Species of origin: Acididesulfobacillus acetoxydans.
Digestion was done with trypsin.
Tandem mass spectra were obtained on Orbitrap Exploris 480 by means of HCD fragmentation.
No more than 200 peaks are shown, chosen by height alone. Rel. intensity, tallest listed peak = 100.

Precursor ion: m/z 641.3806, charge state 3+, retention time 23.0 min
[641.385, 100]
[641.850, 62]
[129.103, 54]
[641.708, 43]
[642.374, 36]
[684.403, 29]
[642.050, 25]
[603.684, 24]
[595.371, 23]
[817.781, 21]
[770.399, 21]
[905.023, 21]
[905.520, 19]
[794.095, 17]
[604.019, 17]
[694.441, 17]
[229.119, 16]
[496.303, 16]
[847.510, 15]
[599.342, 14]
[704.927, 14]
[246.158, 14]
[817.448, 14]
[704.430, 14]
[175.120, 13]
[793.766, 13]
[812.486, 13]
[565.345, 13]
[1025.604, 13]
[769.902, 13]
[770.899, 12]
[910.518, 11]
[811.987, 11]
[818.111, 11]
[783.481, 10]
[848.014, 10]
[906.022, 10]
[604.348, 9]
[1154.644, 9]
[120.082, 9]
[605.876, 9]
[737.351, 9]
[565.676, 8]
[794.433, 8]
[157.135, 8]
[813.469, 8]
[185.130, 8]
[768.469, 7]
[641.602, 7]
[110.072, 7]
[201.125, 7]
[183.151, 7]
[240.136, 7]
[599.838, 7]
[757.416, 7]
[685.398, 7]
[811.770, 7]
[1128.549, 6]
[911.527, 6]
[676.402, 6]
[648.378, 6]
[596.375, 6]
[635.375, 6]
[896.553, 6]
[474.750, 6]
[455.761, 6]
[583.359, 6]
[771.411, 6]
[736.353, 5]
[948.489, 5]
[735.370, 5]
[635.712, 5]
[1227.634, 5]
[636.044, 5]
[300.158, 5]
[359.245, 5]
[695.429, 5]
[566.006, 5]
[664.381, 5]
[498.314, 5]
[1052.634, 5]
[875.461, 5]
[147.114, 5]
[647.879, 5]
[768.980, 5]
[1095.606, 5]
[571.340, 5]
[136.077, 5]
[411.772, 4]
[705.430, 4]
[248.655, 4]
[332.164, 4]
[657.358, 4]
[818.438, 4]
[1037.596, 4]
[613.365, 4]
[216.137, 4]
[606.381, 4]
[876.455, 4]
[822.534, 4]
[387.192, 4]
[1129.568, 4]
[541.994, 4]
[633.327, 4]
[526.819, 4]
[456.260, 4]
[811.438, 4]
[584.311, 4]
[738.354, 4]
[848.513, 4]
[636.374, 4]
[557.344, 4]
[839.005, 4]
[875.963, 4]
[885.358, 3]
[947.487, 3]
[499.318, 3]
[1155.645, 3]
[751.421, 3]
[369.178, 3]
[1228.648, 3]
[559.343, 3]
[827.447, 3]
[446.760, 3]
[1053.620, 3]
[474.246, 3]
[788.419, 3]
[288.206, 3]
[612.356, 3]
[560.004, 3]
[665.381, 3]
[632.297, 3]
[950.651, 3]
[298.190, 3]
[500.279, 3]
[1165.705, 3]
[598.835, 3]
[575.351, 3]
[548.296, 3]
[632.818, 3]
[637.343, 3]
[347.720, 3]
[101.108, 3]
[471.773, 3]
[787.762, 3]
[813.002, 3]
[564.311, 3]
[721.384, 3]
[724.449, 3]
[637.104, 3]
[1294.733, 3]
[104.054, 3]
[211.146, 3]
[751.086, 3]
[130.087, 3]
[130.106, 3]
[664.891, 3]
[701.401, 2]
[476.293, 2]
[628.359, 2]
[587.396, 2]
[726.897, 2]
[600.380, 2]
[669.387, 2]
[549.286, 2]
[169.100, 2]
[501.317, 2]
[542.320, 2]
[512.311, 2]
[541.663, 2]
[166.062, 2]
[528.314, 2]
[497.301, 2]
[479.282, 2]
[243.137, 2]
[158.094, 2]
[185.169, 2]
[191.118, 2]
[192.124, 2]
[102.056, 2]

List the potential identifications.
IDASKLELTEKVVHIAR, confident

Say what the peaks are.
101.108 -> imm. K, 102.056 -> imm. E, 110.072 -> imm. H, 158.094 -> y1-NH3, 175.120 -> y1, 201.125 -> a2, 229.119 -> b2, 246.158 -> y2, 248.655 -> y4 2+, 298.190 -> y5 2+, 300.158 -> b3, 347.720 -> y6 2+, 359.245 -> y3, 369.178 -> b4-H2O, 387.192 -> b4, 411.772 -> y7 2+, 476.293 -> y8 2+, 479.282 -> y4-NH3, 496.303 -> y4, 526.819 -> y9 2+, 541.663 -> y14 3+, 541.994 -> y14 3+ M+1, 565.345 -> y15 3+, 565.676 -> y15 3+ M+1, 566.006 -> y15 3+ M+2, 583.359 -> y10 2+, 595.371 -> y5, 596.375 -> y5 M+1, 603.684 -> y16 3+, 604.019 -> y16 3+ M+1, 604.348 -> y16 3+ M+2, 635.375 -> precursor-H2O 3+, 635.712 -> precursor-H2O 3+ M+1, 636.044 -> precursor-H2O 3+ M+2, 636.374 -> precursor-H2O 3+ M+3, 647.879 -> y11 2+, 648.378 -> y11 2+ M+1, 664.381 -> b12 2+, 694.441 -> y6, 695.429 -> y12-H2O 2+, 704.430 -> y12 2+, 704.927 -> y12 2+ M+1, 705.430 -> y12 2+ M+2, 757.416 -> b7, 768.469 -> y13 2+, 811.987 -> y14 2+, 812.486 -> y14 2+ M+1, 822.534 -> y7, 839.005 -> y15-NH3 2+, 847.510 -> y15 2+, 848.014 -> y15 2+ M+1, 848.513 -> y15 2+ M+2, 905.023 -> y16 2+, 905.520 -> y16 2+ M+1, 906.022 -> y16 2+ M+2, 1052.634 -> y9, 1165.705 -> y10
Probable co-eluting peptide: KEEIVPILDAR [z=2] - 500.279 -> b4, 599.342 -> b5, 783.481 -> y7, 1025.604 -> y9, 1037.596 -> b9, 1154.644 -> y10